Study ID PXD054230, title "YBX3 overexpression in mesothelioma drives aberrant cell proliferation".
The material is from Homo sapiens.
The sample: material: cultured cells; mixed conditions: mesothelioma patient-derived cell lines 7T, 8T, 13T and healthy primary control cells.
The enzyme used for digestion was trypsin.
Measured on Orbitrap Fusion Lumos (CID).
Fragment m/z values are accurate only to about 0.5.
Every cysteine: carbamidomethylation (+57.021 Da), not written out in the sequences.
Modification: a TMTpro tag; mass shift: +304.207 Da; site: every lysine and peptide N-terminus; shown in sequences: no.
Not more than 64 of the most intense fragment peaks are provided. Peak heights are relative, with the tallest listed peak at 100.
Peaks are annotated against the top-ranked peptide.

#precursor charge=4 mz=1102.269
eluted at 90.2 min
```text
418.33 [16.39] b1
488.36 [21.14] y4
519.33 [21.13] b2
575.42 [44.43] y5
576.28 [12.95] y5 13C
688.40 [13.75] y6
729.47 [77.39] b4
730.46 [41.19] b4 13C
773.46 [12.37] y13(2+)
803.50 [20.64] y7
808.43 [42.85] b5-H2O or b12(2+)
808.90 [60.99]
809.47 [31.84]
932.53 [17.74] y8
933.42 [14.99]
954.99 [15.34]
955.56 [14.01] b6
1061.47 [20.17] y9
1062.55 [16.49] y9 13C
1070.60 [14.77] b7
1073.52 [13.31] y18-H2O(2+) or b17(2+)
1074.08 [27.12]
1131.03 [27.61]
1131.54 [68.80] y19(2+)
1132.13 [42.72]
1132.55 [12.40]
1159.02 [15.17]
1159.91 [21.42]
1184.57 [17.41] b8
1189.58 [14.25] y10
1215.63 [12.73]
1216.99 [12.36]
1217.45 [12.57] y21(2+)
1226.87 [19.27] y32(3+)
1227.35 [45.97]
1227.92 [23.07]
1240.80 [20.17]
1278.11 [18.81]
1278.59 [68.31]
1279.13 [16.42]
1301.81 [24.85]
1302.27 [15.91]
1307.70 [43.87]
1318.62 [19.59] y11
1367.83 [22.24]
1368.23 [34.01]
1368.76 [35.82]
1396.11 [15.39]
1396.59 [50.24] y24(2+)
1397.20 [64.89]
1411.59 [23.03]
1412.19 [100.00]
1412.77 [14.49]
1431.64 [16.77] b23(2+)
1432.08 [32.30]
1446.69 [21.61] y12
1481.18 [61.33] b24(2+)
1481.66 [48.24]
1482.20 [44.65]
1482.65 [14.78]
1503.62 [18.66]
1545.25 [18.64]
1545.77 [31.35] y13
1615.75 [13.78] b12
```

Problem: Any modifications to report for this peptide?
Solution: No reportable modification.

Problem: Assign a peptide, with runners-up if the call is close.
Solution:
1. LTPLPEDNSMNVDQDGDPSDRMEVQEQEEDISSLIR (very strong)

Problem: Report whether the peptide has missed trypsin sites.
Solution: Yes: after R21 (1 in all).

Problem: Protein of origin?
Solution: DNA-dependent protein kinase catalytic subunit (PRKDC, P78527), residues 3197 to 3232.

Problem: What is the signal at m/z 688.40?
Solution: The signal at m/z 688.40 corresponds to y6, namely the last 6 residues (ISSLIR), charge 1+.

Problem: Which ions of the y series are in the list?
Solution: y4, y5, y6, y7, y8, y9, y10, y11, y12, y13, y19, y21, y24 and y32.